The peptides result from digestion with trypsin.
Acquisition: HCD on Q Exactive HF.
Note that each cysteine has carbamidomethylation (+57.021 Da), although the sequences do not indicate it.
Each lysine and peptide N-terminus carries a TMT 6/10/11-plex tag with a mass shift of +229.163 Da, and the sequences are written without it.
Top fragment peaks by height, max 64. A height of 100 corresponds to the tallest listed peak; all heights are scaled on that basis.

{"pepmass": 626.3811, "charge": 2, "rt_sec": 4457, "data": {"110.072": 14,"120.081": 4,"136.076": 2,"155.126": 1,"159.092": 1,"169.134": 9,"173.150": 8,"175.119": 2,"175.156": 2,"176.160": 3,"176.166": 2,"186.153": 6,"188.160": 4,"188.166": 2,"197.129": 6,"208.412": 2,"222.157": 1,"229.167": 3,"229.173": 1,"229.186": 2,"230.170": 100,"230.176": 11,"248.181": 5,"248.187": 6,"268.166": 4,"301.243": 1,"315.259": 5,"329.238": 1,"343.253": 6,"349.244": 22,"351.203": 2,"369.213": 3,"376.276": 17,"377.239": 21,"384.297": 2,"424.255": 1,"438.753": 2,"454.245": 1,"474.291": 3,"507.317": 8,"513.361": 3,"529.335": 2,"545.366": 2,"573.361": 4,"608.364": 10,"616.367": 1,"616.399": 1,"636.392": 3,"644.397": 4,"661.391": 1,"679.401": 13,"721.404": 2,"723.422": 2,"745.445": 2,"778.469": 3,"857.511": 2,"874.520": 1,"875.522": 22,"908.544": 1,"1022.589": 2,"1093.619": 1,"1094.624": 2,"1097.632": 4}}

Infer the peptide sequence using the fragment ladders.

The 2+ precursor at m/z 626.3811 corresponds to a neutral mass of 1250.748 Da.

y series from the C-terminal end, starting value H2O + H+ (19.018):
y1 376.276: +357.258 = K(+229.16)
y2 507.317: +131.041 = M
y3 608.364: +101.047 = T
y4 679.401: +71.037 = A
y5 778.469: +99.068 = V
y6 875.522: +97.053 = P
The gap from the last y ion to the whole peptide (MH+) is 376.23, which corresponds to F with the terminal +229.16

b-ion ladder, read starting at the N-terminus, from a single proton (1.007):
b1 377.239: +376.232 = F with the terminal +229.16
b2 474.291: +97.052 = P
b3 573.361: +99.070 = V
b4 644.397: +71.036 = A
b5 745.445: +101.048 = T
Subtracting water and the last b ion from MH+: 488.30 = a gap (could be K(+229.16) + M, in either order)

So the match is FPVATMK, and its mass works out to 1250.746 Da.

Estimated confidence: firm, 99%
Interpreted peaks: imm. F (120.081), whole tag (230.170), internal PVA (268.166), a1 (349.244), internal PVAT (369.213), y1 (376.276), b1 (377.239), b2 (474.291), y2 (507.317), a3 (545.366), b3 (573.361), y3 (608.364), a4 (616.399), b4 (644.397), y4-H2O (661.391), y4 (679.401), b5 (745.445), y5 (778.469), y6-H2O (857.511), y6 (875.522)